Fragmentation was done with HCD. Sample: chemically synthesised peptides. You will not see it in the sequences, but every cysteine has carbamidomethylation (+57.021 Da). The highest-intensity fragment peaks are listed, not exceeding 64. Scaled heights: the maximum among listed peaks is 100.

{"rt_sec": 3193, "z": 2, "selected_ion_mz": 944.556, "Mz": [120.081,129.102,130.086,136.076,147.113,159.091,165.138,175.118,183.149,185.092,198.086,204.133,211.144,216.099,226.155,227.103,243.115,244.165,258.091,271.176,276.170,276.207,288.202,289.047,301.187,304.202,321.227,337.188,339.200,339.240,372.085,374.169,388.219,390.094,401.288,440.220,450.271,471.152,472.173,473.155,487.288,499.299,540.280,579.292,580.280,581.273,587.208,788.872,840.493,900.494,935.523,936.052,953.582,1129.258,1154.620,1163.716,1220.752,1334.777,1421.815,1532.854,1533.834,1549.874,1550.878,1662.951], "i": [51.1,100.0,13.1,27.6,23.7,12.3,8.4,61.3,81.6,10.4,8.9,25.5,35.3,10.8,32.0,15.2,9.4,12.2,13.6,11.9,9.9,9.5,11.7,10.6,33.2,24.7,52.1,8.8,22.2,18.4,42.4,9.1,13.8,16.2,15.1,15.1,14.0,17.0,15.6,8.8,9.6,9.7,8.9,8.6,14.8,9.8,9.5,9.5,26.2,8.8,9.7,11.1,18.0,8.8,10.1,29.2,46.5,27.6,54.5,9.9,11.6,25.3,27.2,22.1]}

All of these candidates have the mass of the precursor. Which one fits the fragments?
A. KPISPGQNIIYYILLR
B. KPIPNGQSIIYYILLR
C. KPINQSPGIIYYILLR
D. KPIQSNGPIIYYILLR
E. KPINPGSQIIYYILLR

D, peptide KPIQSNGPIIYYILLR.

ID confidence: 99%
Fragment assignments:
175.12: y1
288.20: y2
401.29: y3
840.49: y6
953.58: y7
1163.72: y9
1220.75: y10
1334.78: y11
1421.82: y12
1549.87: y13
1662.95: y14
226.16: b2
339.24: b3
935.52: b9
271.18: y2-NH3
1532.85: y13-NH3
321.23: b3-H2O
450.27: b4-NH3
936.05: precursor-NH3++
339.20: int(PIQ)
440.22: int(IYY)
487.29: int(PIIY)
540.28: int(PIQSN)
136.08: immonium Y
1550.88: y13 isotope